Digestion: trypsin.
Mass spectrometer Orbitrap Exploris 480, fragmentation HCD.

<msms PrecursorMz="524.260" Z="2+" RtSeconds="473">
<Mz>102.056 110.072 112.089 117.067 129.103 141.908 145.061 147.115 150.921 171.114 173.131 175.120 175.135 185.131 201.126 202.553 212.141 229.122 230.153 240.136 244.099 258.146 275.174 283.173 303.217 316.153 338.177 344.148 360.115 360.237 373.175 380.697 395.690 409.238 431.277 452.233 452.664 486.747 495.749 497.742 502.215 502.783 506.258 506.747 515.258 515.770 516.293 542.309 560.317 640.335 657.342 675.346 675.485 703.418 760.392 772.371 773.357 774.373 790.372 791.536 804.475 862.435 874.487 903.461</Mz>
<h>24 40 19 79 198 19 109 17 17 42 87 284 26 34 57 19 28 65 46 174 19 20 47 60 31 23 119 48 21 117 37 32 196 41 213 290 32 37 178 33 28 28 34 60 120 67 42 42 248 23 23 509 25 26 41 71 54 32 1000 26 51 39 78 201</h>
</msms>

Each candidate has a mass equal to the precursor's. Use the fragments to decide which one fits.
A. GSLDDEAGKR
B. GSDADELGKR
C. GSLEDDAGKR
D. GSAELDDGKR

Choose A, GSLDDEAGKR. A count of matched b and y ions gives 15 for A, 7 for B, 12 for C and 7 for D.

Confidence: 0.99
Fragment matches: 102.06 E immonium, 112.09 R-NH3 immonium, 117.07 a2, 145.06 b2, 173.13 int. SL-CO, 175.12 y1, 201.13 int. SL, 229.12 int. LD, 230.15 a3, 240.14 b3-H2O, 258.15 b3, 303.22 y2, 316.15 int. SLD, 338.18 y6^2+, 344.15 int. LDD, 360.24 y3, 373.18 b4, 395.69 y7^2+, 431.28 y4, 452.23 y8^2+, 486.75 y9-H2O^2+, 495.75 y9^2+, 515.26 precursor-H2O^2+, 542.31 y5-H2O, 560.32 y5, 657.34 y6-H2O, 675.35 y6, 790.37 y7, 903.46 y8